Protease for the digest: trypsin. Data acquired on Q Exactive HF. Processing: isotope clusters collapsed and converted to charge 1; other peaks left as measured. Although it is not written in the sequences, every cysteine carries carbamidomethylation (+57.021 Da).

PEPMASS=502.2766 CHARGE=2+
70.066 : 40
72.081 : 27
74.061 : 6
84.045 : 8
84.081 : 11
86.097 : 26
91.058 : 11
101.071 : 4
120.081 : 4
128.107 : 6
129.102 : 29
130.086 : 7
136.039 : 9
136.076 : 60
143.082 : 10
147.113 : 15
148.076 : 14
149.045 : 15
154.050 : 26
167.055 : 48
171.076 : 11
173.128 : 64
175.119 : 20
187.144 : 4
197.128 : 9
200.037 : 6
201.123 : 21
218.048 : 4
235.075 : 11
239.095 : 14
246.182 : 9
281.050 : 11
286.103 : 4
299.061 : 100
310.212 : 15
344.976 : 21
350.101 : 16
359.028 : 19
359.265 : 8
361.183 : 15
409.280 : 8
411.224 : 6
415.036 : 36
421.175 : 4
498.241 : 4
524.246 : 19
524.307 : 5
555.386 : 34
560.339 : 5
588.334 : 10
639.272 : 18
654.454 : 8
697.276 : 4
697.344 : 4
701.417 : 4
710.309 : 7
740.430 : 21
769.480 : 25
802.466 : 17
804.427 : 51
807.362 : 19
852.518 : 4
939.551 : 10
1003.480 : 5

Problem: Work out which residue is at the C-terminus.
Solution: K, that is, lysine.

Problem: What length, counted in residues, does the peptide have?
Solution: It has 9 residues.

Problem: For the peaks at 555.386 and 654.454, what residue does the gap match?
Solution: gap=99.068; residue=valine (V); residue mass=99.068

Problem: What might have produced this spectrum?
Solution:
- SM[+15.9949]DVPVIVK (0.99)

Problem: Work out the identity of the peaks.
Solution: 70.066 = imm(P) | 72.081 = imm(V) | 84.081 = imm(K-NH3) | 86.097 = imm(L/I) | 129.102 = y1-H2O | 130.086 = y1-NH3 | 147.113 = y1 | 171.076 = b2-CH4SO | 235.075 = b2 | 246.182 = y2 | 286.103 = b3-CH4SO | 310.212 = internal-PVI | 350.101 = b3 | 359.265 = y3 | 409.280 = internal-VPVI | 411.224 = internal-DVPV | 555.386 = y5 | 654.454 = y6 | 769.480 = y7 | 852.518 = y8-CH4SO

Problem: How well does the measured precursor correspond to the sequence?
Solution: Taking 502.2783 as the calculated m/z, the error equals -3.3 ppm.

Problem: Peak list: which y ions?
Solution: y1, y2, y3, y5, y6 and y7.

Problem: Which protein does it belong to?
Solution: Isopentenyl-diphosphate delta-isomerase (fni, A0A060HHI3), residues 193 to 201.